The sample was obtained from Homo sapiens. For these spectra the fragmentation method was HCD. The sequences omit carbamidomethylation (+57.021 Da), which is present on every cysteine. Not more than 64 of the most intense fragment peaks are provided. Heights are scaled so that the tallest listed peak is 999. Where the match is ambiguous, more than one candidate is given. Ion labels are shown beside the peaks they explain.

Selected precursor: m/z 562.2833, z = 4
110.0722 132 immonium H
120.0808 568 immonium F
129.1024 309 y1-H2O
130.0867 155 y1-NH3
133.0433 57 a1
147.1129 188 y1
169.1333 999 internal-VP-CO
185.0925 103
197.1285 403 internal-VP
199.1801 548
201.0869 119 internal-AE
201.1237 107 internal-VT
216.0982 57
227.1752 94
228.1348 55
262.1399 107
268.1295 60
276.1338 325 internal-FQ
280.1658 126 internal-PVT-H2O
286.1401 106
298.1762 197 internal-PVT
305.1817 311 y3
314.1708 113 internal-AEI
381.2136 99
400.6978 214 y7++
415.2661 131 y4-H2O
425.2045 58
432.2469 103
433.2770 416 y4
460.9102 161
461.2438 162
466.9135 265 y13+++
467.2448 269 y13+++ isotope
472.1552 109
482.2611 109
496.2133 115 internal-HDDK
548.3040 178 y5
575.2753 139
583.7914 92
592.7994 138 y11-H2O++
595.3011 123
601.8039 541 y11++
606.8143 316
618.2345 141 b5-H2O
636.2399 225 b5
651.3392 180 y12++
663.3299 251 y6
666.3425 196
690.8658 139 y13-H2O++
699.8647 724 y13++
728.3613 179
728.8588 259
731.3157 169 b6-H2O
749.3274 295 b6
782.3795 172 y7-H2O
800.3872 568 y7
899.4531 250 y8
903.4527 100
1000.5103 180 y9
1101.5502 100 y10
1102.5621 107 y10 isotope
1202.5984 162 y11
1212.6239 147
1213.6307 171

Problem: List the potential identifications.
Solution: CFQAEIVPVTTTVHDDKGTK, 99%

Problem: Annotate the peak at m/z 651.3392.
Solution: mz=651.3392; ion=y12++; description=the last 12 residues (VTTTVHDDKGTK), charge 2+

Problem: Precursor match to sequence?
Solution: Compared with the calculated m/z (562.2835), the error amounts to -0.4 ppm.

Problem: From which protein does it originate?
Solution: 3-ketoacyl-CoA thiolase, peroxisomal (ACAA1, P09110), residues 218 to 237.